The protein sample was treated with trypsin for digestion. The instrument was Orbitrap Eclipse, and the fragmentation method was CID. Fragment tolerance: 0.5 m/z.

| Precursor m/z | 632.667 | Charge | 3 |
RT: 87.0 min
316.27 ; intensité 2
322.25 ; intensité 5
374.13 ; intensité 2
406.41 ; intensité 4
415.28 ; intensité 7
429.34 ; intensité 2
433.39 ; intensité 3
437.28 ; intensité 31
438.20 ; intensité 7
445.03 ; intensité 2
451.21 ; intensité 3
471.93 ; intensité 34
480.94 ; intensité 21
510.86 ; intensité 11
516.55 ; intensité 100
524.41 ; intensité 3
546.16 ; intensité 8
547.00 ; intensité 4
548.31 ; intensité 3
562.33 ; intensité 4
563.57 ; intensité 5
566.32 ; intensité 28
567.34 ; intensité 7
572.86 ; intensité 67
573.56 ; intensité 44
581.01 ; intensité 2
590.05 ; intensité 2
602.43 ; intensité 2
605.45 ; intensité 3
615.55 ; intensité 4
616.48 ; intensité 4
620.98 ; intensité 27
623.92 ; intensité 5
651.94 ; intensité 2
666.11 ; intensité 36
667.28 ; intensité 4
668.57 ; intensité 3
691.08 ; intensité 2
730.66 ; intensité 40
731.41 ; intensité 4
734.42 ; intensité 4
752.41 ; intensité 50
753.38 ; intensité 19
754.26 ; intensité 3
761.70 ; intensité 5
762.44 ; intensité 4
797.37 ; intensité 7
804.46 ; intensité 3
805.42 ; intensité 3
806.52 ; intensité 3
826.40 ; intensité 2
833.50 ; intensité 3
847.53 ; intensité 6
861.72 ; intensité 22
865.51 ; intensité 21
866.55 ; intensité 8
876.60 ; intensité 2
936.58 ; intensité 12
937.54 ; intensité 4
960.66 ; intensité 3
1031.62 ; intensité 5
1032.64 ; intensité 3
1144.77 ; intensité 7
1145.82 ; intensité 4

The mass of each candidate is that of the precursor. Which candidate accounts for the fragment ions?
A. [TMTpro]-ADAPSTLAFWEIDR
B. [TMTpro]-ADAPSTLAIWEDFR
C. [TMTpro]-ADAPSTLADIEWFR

Option B: [TMTpro]-ADAPSTLAIWEDFR. Matched ions (b and y): 7 for A, 12 for B and 8 for C.

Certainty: firm, 99%
Matched peaks:
  322.25 y2
  437.28 y3
  566.32 y4
  752.41 y5
  865.51 y6
  936.58 y7
  562.33 b3
  960.66 b7
  480.94 b7^2+
  1031.62 b8
  516.55 b8^2+
  1144.77 b9
  572.86 b9^2+
  666.11 b10^2+
  730.66 b11^2+
  861.72 b13^2+
  548.31 y4-H2O
  734.42 y5-H2O
  471.93 b7-H2O^2+
  438.20 y3 isotope
  567.34 y4 isotope
  753.38 y5 isotope
  866.55 y6 isotope
  937.54 y7 isotope
  1145.82 b9 isotope